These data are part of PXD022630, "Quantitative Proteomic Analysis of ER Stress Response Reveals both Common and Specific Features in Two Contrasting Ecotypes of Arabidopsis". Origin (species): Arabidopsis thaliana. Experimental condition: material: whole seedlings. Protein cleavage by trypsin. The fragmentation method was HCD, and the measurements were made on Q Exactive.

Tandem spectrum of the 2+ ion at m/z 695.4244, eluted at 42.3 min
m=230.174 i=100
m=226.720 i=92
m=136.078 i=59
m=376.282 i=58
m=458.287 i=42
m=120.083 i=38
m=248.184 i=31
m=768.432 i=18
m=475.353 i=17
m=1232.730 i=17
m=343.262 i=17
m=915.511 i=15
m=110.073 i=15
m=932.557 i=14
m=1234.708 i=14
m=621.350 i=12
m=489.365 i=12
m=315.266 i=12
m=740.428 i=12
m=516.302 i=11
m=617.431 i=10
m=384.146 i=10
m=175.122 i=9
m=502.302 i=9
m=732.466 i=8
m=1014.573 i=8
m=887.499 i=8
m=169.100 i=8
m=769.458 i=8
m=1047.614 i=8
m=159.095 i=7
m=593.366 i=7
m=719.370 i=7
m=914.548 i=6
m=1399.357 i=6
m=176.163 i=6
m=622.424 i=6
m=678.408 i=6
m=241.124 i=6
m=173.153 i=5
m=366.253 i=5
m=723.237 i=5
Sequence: [+229.1629]-LDYFFVK[+229.1629] (99%)
Calculated mass: 1388.8110 Da; Share of listed intensity explained: 59%; Bond coverage: 6 of 6; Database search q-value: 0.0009; Precursor neutral mass: 1388.834 Da; Residues the ladder does not order: none
Fragment assignments: {"immonium F": 120.083, "immonium Y": 136.078, "tag ion": 230.174, "a1": 315.266, "b1": 343.262, "y1": 376.282, "b2": 458.287, "y2": 475.353, "a3": 593.366, "b3": 621.350, "y3": 622.424, "a4": 740.428, "b4": 768.432, "a5": 887.499, "b5": 915.511, "y5": 932.557, "b6": 1014.573, "y6": 1047.614}